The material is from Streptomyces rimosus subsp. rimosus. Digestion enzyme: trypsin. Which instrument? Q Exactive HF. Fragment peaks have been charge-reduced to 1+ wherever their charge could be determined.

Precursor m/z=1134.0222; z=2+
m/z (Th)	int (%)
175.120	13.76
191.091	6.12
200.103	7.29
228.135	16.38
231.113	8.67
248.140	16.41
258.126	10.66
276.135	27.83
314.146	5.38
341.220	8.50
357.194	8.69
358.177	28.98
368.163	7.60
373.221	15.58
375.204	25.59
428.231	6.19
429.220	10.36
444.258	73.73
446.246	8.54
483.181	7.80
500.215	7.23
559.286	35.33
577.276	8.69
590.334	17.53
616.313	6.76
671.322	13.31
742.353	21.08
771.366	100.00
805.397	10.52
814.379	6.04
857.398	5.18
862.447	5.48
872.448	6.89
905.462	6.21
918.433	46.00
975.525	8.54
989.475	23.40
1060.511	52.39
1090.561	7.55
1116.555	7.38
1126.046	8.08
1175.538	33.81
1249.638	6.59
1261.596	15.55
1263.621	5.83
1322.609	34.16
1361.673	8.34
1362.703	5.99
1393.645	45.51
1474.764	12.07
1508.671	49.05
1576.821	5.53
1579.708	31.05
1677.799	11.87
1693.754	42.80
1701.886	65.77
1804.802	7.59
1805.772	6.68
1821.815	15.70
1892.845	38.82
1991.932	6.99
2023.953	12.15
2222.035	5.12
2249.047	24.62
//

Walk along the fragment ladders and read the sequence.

Precursor m/z = 1134.0222, charge = 2+, neutral mass = 2266.030 Da.

y series from the C-terminal end, starting value H2O + H+ (19.018):
y1 175.120: +156.102 = R
y3 373.221: +198.101 = a mass that would fit P + T
y4 444.258: +71.037 = A
y5 559.286: +115.028 = D
y7 771.366: +212.080 = a mass that would fit D + P
y8 918.433: +147.067 = F
y9 989.475: +71.042 = A
y10 1060.511: +71.036 = A
y11 1175.538: +115.027 = D
y12 1322.609: +147.071 = F
y13 1393.645: +71.036 = A
y14 1508.671: +115.026 = D
y15 1579.708: +71.037 = A
y16 1693.754: +114.046 = N
y17 1821.815: +128.061 = Q
y18 1892.845: +71.030 = A
y19 1991.932: +99.087 = V
Last y ion to MH+: 275.11 = a mass that would fit M(+15.99) + Q

Take a proton (1.007) as the start and read the b series from the N-terminus:
b2 276.135: +275.128 = a mass that would fit F + Q, or K + M(+15.99)
b3 375.204: +99.069 = V
b4 446.246: +71.042 = A

That gives [gap 275.128]VAQNADAFDAAF[gap 212.080]DA[gap 198.101]R; these steps do not settle the rest.

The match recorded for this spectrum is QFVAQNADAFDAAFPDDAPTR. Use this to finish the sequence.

275.128 = QF (calculated 275.127)
212.080 = PD (calculated 212.080)
198.101 = PT (calculated 198.100)
Calculated mass 2266.029 Da; observed 2266.030 Da.

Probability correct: 99%
What each peak is: 175.120: y1 | 373.221: y3 | 444.258: y4 | 559.286: y5 | 771.366: y7 | 918.433: y8 | 989.475: y9 | 1060.511: y10 | 1175.538: y11 | 1322.609: y12 | 1393.645: y13 | 1508.671: y14 | 1579.708: y15 | 1693.754: y16 | 1821.815: y17 | 1892.845: y18 | 1991.932: y19 | 276.135: b2 | 375.204: b3 | 446.246: b4 | 258.126: b2-H2O | 357.194: b3-H2O | 358.177: b3-NH3 | 428.231: b4-H2O | 429.220: b4-NH3 | 671.322: b6-NH3 | 742.353: b7-NH3 | 1805.772: b17-H2O | 248.140: a2 | 200.103: int(AQ) | 314.146: int(AQN)